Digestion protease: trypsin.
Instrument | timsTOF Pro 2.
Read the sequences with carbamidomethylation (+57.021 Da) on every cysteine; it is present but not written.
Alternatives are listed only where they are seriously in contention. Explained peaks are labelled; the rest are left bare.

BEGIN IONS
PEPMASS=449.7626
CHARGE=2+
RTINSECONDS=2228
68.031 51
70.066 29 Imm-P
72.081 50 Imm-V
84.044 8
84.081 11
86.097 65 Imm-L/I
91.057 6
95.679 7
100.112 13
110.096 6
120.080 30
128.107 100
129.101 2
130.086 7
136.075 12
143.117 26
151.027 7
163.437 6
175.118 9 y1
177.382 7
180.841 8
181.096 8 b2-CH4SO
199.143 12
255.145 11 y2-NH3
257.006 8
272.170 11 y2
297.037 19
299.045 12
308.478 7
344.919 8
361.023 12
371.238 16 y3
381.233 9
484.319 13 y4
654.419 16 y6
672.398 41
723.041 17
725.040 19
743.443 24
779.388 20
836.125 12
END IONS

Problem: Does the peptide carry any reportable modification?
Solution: Yes (oxidation on M1).

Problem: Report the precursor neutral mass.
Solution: With 1.00728 as the proton mass, (m/z − 1.00728) × 2 = 897.511 Da.

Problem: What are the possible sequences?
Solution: M[+15.9949]PGLIVPR
Est. probability: 98%

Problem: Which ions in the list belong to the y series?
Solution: y1, y2, y3, y4 and y6.

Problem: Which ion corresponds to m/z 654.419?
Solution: mz=654.419; ion=y6; description=the last 6 residues (GLIVPR), charge 1+

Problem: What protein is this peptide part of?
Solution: non-specific serine/threonine protein kinase (GSPATT00031645001, A0BS97), residues 751 to 758.